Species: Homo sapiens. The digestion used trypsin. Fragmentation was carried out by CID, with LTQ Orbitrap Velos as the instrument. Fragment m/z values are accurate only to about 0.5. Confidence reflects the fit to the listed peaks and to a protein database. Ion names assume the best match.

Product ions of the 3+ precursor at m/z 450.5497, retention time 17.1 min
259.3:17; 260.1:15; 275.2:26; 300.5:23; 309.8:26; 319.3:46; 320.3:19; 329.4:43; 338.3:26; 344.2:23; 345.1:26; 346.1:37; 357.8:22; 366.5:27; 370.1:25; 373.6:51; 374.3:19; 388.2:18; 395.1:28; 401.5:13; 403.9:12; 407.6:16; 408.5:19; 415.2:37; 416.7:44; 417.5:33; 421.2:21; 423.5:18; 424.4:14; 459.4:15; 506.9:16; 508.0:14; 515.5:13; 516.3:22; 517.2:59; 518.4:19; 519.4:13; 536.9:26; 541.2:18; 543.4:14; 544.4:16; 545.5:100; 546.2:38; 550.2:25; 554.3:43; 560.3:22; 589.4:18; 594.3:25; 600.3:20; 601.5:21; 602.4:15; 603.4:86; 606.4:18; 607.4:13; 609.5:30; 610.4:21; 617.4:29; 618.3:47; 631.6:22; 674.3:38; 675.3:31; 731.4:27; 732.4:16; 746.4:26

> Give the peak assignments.
y(3) +HVR(+10.01) at 421.2; y(4) +E at 550.2; y(6) +PV at 746.4; y(6)²⁺ at 373.6; y(9)²⁺ +EGT at 517.2; y(10)²⁺ +G at 546.2; y(11)²⁺ +D at 603.4

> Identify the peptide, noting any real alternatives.
- SGDGEGTPVEHVR(+10.01) (prob. 0.99)

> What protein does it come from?
Cytoplasmic FMR1-interacting protein 1 (CYFIP1, Q7L576), residues 1228 to 1240.

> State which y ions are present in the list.
y3, y4, y6, y9, y10 and y11.

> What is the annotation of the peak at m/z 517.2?
The peak at m/z 517.2 belongs to y(9)²⁺, i.e. the last 9 residues (EGTPVEHVR), charge 2+.

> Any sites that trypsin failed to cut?
The peptide contains none.